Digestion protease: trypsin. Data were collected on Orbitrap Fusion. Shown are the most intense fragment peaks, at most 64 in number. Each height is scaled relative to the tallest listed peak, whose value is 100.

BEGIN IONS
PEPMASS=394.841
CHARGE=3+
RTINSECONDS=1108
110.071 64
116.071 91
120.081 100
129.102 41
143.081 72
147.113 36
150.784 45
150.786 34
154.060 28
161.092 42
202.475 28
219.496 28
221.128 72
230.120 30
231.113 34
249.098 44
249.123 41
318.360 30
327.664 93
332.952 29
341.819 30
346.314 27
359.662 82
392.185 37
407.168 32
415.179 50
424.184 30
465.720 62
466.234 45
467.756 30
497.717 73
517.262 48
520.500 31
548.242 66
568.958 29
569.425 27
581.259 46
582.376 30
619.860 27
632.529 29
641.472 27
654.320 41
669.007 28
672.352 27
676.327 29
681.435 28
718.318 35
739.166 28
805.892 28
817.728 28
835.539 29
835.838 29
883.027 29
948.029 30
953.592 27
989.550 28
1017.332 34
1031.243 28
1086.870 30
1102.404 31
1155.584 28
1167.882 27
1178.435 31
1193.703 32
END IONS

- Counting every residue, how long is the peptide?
  Residue count: 10.

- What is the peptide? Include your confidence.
  STFEHDAM(ox)TK 99%

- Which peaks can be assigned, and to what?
  immonium H: 110.071
y2-NH3++: 116.071
immonium F: 120.081
y1-H2O+: 129.102
y1+: 147.113
a2+: 161.092
y6-CH4SO++: 327.664
y6++: 359.662
y7-CH4SO++: 392.185
y7-H2O++: 415.179
y7++: 424.184
y8-CH4SO++: 465.720
y4+: 466.234
y8++: 497.717
y5-CH4SO+: 517.262
y9++: 548.242
y5+: 581.259
y6-CH4SO+: 654.320
y6+: 718.318

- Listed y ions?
  y1, y4, y5, y6, y7, y8 and y9.

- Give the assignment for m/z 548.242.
  The ion observed at m/z 548.242 is y9++. It represents the last 9 residues (TFEHDAMTK), charge 2+.